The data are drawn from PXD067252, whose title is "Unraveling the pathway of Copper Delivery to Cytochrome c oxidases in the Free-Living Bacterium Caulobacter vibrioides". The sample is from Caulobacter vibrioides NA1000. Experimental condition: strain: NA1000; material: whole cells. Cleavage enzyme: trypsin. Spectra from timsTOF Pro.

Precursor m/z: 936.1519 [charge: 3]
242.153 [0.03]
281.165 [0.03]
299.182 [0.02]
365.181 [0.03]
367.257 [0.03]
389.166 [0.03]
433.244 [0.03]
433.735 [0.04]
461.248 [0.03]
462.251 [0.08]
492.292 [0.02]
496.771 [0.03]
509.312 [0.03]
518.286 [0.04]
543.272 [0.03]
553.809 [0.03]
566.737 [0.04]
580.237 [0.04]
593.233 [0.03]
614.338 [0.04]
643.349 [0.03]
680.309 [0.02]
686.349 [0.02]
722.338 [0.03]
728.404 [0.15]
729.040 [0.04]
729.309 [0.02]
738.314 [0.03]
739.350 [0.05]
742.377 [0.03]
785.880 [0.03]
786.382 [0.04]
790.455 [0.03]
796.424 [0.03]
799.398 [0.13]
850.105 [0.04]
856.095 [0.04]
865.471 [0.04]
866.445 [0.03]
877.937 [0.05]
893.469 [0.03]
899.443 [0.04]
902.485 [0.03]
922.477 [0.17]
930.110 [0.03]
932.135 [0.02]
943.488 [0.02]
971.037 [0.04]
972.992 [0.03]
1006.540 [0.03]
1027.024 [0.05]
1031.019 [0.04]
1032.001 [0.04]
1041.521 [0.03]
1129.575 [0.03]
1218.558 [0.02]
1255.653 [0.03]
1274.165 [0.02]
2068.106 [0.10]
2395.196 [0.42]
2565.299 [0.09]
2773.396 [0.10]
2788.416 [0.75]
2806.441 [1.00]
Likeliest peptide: QLGLPDDGAHVNANGGAIALGHPLGASGAR [probable]
PTMs: none | Molecular formula: C119H192N40O39 | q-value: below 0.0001 | Neutral mass: 2805.434 Da | Order not shown by the fragments: Q1-L2, G3-L4, G8-I18, P23-G25, A26-R30
Annotation:
461.248: y5
728.404: y8
865.471: y9
433.244: y9^2
922.477: y10
518.286: y11^2
553.809: y12^2
2068.106: y23
2395.196: y26
2565.299: y28
242.153: b2
509.312: b5
739.350: b7
893.469: y20-NH3^2
1274.165: y28-H2O^2
281.165: b3-H2O
722.338: b7-NH3
543.272: b11-H2O^2
785.880: b17-NH3^2
877.937: b19-NH3^2
1031.019: b22-H2O^2
2806.441: precursor
593.233: int(PDDGAH)
786.382: b17-NH3^2 M+1